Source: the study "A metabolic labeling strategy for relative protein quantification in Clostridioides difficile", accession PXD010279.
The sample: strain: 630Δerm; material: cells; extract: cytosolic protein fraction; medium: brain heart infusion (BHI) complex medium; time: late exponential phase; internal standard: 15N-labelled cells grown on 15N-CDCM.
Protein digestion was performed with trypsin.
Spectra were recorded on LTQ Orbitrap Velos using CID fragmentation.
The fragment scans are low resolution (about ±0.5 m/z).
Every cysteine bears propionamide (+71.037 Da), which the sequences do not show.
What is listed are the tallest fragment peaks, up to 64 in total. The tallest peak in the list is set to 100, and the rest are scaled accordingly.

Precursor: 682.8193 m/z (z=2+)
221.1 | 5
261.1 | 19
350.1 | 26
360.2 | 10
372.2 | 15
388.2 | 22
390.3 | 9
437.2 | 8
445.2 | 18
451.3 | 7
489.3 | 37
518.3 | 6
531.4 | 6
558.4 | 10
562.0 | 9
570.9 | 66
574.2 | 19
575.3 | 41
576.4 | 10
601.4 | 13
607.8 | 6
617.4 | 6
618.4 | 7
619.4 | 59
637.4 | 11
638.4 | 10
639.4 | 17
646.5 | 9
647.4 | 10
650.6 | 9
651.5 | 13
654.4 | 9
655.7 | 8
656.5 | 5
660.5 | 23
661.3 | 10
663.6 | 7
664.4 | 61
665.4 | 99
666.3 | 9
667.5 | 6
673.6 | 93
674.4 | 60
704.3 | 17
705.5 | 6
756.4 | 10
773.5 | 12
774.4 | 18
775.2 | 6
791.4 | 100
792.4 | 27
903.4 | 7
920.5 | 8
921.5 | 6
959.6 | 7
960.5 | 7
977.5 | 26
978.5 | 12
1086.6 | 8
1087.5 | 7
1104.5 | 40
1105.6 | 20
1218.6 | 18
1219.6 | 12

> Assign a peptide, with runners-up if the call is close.
[Gln->pyro-Glu]-QLYGESEGKENK (near certain)

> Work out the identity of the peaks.
261.1 y2+; 360.2 a3+; 372.2 y3-H2O+; 388.2 b3+; 390.3 y3+; 445.2 b4+; 489.3 y9++; 518.3 y4+; 570.9 y10++; 574.2 b5+; 575.3 y5+; 576.4 y5+ M+1; 618.4 y11-H2O++; 661.3 b6+; 673.6 p-H2O++; 704.3 y6+; 705.5 y6+ M+1; 774.4 y7-NH3+; 775.2 y7-NH3+ M+1; 791.4 y7+; 792.4 y7+ M+1; 903.4 y8-NH3+; 920.5 y8+; 960.5 y9-NH3+; 977.5 y9+; 978.5 y9+ M+1; 1086.6 b10-H2O+; 1104.5 b10+; 1105.6 b10+ M+1; 1218.6 b11+; 1219.6 b11+ M+1

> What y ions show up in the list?
y2, y3, y4, y5, y6, y7, y8, y9 and y10.

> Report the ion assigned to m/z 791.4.
At m/z 791.4 the ion is y7+, which denotes the last 7 residues (SEGKENK), charge 1+.